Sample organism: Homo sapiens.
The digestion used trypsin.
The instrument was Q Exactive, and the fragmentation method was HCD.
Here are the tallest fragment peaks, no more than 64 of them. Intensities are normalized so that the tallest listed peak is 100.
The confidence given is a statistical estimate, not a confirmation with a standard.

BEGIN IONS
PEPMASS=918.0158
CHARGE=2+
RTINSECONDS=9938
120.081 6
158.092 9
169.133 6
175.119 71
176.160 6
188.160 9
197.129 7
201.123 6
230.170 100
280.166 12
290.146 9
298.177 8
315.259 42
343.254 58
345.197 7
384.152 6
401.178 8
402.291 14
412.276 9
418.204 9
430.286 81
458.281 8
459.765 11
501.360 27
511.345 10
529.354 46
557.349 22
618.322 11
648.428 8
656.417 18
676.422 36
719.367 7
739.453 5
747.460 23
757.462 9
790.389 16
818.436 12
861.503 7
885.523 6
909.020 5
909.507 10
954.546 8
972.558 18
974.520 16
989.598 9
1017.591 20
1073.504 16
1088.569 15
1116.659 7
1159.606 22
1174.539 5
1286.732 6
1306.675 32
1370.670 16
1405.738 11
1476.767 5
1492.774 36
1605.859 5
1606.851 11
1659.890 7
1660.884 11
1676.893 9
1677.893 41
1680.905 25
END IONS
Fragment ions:
120.081 Imm-F
158.092 y1-17
175.119 y1
201.123 internal VT
230.170 tag ion
290.146 y2
315.259 a1
343.254 b1
401.178 y3-17
402.291 a2
412.276 b2-18
418.204 y3
430.286 b2
501.360 a3
511.345 b3-18
529.354 b3
618.322 y5
648.428 a4
676.422 b4
719.367 y6
747.460 b5
818.436 y7
861.503 b6
909.507 parent-17^2
974.520 y9
989.598 a8
1017.591 b8
1088.569 y10
1116.659 b9
1159.606 y11
1286.732 b11-18
1306.675 y12
1405.738 y13
1492.774 y14
Best hit: (+229.16)-LSVFANGVVTSIQDR - firm
Mods: a TMT 6/10/11-plex tag on the N-terminus | Molecular formula: C78[13C]4H136N21[15N]O25 | Explained intensity: 70% | Cleavages seen: 12 of 14 | Protein: ADP-ribosylation factor GTPase-activating protein 3 (ARFGAP3, Q9NP61) | Neutral mass: 1834.017 Da